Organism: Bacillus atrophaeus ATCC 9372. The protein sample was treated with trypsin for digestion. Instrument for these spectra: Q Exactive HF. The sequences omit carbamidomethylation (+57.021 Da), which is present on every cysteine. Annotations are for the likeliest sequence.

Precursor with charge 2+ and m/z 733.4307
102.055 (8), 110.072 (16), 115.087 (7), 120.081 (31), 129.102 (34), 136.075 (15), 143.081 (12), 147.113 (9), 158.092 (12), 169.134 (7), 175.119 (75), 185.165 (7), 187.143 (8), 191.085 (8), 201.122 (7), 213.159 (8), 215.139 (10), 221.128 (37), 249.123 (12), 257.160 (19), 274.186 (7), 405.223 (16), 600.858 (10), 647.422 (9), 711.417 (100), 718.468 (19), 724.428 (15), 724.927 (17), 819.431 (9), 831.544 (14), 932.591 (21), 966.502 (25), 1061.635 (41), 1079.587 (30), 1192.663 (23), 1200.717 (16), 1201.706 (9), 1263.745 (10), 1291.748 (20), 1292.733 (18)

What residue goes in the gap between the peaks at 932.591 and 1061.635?
It works out to 129.044, which fits glutamate (E) (residue mass 129.043).

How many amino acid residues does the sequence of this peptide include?
A total of 12 residues.

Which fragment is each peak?
102.055 [immonium E], 120.081 [immonium F], 158.092 [y1-NH3], 175.119 [y1], 185.165 [internal IV-CO], 187.143 [internal TL-CO], 213.159 [internal IV], 215.139 [internal TL], 221.128 [a2], 249.123 [b2], 257.160 [y2-NH3], 274.186 [y2], 405.223 [b3], 600.858 [y10-NH3(2+)], 647.422 [y5], 724.428 [parent-H2O(2+)], 724.927 [parent-H2O(2+) 13C], 819.431 [b7], 831.544 [y7], 932.591 [y8], 966.502 [b8], 1061.635 [y9], 1079.587 [b9], 1192.663 [b10], 1200.717 [y10-NH3], 1263.745 [a11], 1291.748 [b11]

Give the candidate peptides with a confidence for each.
TFRETLAFLIVR, confident, 99%

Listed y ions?
y1, y2, y5, y7, y8 and y9.

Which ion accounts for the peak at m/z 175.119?
For m/z 175.119, the assignment is y1: the last residue (R), charge 1+.

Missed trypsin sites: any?
1, on the C-terminal side of R3.